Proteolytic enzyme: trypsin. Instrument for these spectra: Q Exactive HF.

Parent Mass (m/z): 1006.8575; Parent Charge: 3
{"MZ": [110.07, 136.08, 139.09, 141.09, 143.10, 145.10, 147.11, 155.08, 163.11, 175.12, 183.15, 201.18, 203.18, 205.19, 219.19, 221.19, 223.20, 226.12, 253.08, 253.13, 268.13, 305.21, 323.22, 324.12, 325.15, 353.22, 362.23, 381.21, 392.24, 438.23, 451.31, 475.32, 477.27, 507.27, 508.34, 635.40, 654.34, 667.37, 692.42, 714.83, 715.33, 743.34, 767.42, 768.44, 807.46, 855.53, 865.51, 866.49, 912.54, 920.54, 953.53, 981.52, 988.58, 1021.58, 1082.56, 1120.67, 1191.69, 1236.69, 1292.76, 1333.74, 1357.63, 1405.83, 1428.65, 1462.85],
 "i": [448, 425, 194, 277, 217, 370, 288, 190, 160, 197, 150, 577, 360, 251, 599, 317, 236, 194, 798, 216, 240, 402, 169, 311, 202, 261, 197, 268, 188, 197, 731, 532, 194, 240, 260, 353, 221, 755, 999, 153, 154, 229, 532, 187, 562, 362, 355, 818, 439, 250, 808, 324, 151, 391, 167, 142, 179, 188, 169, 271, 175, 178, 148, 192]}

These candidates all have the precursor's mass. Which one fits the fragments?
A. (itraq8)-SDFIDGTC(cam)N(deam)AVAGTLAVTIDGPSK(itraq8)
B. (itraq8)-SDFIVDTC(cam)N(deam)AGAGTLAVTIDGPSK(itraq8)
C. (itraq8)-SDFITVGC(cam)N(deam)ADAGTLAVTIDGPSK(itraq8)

Chosen: B ((itraq8)-SDFIVDTC(cam)N(deam)AGAGTLAVTIDGPSK(itraq8)).

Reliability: 0.99
Assigned peaks:
y1: 451.31
y3: 635.40
y4: 692.42
y5: 807.46
y6: 920.54
y7: 1021.58
y8: 1120.67
y9: 1191.69
y11: 1405.83
y12: 1462.85
b1: 392.24
b2: 507.27
b3: 654.34
b4: 767.42
b5: 866.49
b6: 981.52
b7: 1082.56
b9: 1357.63
b10: 1428.65